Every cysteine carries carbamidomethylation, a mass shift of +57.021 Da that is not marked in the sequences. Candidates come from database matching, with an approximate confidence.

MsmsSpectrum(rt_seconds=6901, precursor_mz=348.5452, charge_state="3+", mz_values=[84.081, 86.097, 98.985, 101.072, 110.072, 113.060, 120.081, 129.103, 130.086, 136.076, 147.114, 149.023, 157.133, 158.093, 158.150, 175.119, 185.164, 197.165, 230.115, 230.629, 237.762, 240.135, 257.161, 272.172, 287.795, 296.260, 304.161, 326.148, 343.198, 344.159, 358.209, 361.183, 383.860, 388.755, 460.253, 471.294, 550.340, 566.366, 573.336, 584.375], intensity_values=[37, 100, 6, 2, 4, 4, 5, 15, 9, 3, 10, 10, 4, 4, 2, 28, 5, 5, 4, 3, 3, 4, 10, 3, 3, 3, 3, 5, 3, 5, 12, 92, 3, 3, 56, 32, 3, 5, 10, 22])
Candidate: KQTLLVGER
Posterior probability: 99%
Not ruled out: none
Modifications: none
Formula: C45H82N14O14
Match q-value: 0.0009
Stretches of unproven order: K1-Q2
Ion assignments: y1 175.12 | y2 304.16 | y3 361.18 | y4 460.25 | y4^2 230.63 | y5 573.34 | b2 257.16 | b3 358.21 | b4 471.29 | b5 584.38 | y1-NH3 158.09 | y3-NH3 344.16 | b2-NH3 240.14 | b2-H2O^2 120.08 | b5-H2O 566.37 | int(QT) 230.12 | int(QTL) 343.20 | imm K-NH3 84.08 | imm L/I 86.10 | imm Q 101.07

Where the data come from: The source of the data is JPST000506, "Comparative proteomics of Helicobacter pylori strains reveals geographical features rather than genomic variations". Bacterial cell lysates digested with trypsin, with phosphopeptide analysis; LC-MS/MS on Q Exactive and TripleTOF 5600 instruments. Recorded for this sample: organism: Helicobacter pylori. Proteins were proteolysed with trypsin.